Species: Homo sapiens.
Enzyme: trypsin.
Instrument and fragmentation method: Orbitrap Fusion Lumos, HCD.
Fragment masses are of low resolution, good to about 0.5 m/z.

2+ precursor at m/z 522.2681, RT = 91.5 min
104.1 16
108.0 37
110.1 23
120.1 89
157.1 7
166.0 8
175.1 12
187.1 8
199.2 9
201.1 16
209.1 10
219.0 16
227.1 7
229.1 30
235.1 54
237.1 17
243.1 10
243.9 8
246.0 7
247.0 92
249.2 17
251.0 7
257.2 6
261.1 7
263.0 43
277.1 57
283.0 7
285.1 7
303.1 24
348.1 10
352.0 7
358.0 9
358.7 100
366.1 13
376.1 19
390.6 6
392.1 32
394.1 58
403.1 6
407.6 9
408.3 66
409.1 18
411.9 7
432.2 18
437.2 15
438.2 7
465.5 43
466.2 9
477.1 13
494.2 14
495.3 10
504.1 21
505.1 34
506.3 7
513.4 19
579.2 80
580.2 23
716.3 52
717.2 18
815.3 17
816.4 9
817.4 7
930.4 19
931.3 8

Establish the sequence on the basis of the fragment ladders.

The precursor sits at m/z 522.2681 with charge 2+, so the neutral mass is 1042.522 Da.

y series, read from the C-terminus, beginning at water plus a proton (19.018):
y1 175.1: +156.1 = R
y2 303.1: +128.0 = K/Q
y3 432.2: +129.1 = E
y4 579.2: +147.0 = F
y5 716.3: +137.1 = H
y6 815.3: +99.0 = V
y7 930.4: +115.1 = D
Spacing between the final y ion and MH+: 113.1 = L/I

IDVHFEQR matches; calculated mass 1042.520 Da. Caveat: nothing in these steps tells L from I or K from Q.

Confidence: secure, 99%
Fragment assignments: 175.1 y1; 303.1 y2; 432.2 y3; 579.2 y4; 716.3 y5; 358.7 y5++; 815.3 y6; 408.3 y6++; 930.4 y7; 229.1 b2; 157.1 y1-H2O; 285.1 y2-H2O; 201.1 a2; 437.2 a4; 513.4 precursor-H2O++; 110.1 Imm-H; 120.1 Imm-F; 580.2 y4 13C; 717.2 y5 13C; 816.4 y6 13C; 931.3 y7 13C